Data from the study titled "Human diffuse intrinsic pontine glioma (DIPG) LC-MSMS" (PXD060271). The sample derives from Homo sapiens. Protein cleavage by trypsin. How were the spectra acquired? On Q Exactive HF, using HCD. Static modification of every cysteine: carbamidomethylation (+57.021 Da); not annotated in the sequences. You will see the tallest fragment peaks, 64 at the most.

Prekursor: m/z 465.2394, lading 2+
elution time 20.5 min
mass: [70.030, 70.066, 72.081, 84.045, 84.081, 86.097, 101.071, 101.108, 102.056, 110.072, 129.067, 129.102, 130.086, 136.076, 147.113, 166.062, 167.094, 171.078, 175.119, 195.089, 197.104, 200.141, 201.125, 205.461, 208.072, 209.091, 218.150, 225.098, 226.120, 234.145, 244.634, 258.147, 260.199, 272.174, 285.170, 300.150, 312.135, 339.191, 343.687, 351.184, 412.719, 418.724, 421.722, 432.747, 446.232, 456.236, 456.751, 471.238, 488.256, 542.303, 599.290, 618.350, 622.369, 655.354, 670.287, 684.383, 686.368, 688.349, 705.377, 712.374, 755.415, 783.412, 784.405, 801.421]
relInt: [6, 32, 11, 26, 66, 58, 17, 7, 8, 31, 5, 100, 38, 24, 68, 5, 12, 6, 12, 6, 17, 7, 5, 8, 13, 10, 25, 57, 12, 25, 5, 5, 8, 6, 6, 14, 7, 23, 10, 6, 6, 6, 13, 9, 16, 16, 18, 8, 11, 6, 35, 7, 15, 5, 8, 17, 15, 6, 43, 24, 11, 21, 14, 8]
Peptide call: SHSTEQLK
How sure: 99%
PTMs: none
Chemical formula: C38H64N12O15
Monoisotopic mass: 928.4614 Da
Bonds covered: 5 of 7
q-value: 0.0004
Protein: Oxysterol-binding protein-related protein 10 (OSBPL10, Q9BXB5)
Position in protein: 324-331
Measured neutral mass: 928.464 Da
Order not shown by the fragments: T4-Q6
Peak labels:
147.113,y1
260.199,y2
618.350,y5
705.377,y6
421.722,y7(2+)
225.098,b2
312.135,b3
670.287,b6
129.102,y1-H2O
130.086,y1-NH3
688.349,y6-NH3
412.719,y7-H2O(2+)
197.104,a2
456.236,prec-H2O(2+)
84.045,E-H2O immonium
84.081,K-NH3 immonium
86.097,L/I immonium
101.071,Q immonium
101.108,K immonium
102.056,E immonium
110.072,H immonium